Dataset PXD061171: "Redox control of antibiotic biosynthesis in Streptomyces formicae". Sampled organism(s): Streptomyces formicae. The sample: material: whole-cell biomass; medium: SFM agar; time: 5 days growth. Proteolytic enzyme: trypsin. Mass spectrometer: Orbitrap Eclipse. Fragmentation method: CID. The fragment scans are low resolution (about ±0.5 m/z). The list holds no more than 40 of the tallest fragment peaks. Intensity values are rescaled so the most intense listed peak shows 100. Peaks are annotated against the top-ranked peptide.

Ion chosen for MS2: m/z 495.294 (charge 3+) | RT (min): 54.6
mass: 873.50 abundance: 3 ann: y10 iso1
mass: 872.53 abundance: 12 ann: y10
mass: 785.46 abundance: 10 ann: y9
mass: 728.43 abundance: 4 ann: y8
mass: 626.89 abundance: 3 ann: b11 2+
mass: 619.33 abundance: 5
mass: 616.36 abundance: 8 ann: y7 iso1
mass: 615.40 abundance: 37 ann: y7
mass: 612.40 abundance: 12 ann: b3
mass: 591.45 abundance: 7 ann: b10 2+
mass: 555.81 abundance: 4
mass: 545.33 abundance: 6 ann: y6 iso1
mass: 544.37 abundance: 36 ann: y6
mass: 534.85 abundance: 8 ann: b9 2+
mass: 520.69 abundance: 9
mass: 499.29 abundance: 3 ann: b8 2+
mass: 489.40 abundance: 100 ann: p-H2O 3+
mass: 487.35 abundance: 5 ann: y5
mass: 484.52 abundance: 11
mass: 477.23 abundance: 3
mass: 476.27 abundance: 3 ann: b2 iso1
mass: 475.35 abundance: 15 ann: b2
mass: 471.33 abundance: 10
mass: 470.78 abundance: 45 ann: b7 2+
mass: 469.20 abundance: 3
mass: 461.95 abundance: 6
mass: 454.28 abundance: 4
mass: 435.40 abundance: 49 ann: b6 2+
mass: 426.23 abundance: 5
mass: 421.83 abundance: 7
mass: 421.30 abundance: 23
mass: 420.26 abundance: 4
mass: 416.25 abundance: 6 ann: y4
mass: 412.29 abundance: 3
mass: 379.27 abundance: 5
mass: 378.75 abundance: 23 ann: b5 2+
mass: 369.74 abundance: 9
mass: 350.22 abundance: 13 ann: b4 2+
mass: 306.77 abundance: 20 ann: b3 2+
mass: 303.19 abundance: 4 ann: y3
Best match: (tmtpro)-AVHSGIAGALAGR
Estimated confidence: 0.99
PTMs: a TMTpro tag on the N-terminus
Formula: C58[13C]7H111N19[15N]2O18
Monoisotopic mass: 1482.8592 Da
Backbone bonds with an ion: 10 of 12
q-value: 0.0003
Protein: Cysteine desulfurase (KY5_2142, A0A291Q5T6)
Order not shown by the fragments: A1-V2, G12-R13